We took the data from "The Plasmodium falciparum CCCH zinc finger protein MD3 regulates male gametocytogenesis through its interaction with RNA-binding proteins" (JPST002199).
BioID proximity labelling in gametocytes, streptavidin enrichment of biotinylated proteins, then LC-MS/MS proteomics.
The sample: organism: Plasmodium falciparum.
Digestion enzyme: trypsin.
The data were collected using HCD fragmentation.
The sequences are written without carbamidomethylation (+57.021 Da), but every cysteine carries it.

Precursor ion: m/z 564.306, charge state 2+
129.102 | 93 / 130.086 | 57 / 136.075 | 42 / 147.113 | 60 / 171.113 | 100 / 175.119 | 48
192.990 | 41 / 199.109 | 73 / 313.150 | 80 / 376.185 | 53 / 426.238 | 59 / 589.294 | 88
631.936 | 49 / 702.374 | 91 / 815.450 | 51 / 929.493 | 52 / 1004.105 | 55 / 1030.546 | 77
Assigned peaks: {"y1-H2O": 129.102, "y1-NH3": 130.086, "y1": 147.113, "a2": 171.113, "b2": 199.109, "b3": 313.150, "y3": 376.185, "b4": 426.238, "y5": 589.294, "y6": 702.374, "y7": 815.450, "y8": 929.493, "y9": 1030.546}
Leading candidate: PTNIINVNDK
Confidence in the match: 99%
Calculated mass: 1126.5982 Da
Share of listed intensity explained: 80%
Cleavages seen: 7 of 9
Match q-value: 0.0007
Specificity: one end was not made by the enzyme